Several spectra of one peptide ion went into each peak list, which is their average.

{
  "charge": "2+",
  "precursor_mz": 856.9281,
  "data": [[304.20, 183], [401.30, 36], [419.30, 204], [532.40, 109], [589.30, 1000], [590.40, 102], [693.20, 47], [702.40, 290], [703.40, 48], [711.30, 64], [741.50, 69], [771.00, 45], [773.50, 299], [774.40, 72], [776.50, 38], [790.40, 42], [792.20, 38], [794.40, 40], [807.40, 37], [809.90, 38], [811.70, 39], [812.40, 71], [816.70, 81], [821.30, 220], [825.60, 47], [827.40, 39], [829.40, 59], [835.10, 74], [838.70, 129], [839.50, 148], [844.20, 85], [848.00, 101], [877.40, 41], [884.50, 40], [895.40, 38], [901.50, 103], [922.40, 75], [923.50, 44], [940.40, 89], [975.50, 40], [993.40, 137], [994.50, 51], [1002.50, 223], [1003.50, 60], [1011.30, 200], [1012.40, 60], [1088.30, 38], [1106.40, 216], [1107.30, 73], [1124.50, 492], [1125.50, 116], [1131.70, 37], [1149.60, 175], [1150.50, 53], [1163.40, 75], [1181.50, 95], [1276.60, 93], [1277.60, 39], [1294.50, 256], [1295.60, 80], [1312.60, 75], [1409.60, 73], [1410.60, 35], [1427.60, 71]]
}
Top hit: TAIDYFTQAIGLDER
Confidence in the match: very strong, 99%
PTMs: none
Elemental formula: C76H117N19O26
Theoretical neutral mass: 1711.8417 Da
Explained intensity: 76%
Bonds covered: 12 of 14
Source protein: Heat shock protein sti1 homolog (sti1, Q9USI5)
Location: 20-34
Taxon: Schizosaccharomyces pombe
Order not fixed by the main ion series: T1-A2, E14-R15
Explained peaks: 304.20: y2; 419.30: y3; 532.40: y4; 589.30: y5; 590.40: y5 isotope; 693.20: b6-H2O; 702.40: y6; 703.40: y6 isotope; 711.30: b6; 771.00: y13++; 773.50: y7; 774.40: y7 isotope; 794.40: b7-H2O; 812.40: b7; 848.00: precursor-H2O++; 884.50: y8-NH3; 901.50: y8; 922.40: b8-H2O; 940.40: b8; 993.40: b9-H2O; 1002.50: y9; 1003.50: y9 isotope; 1011.30: b9; 1012.40: b9 isotope; 1106.40: b10-H2O; 1107.30: b10-H2O isotope; 1124.50: b10; 1125.50: b10 isotope; 1131.70: y10-H2O; 1149.60: y10; 1150.50: y10 isotope; 1181.50: b11; 1276.60: b12-H2O; 1294.50: b12; 1295.60: b12 isotope; 1312.60: y11; 1427.60: y12

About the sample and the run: The biological material was derived from Schizosaccharomyces pombe. The peptide ions were fragmented by CID. Expect fragment mass errors of up to 0.5 m/z.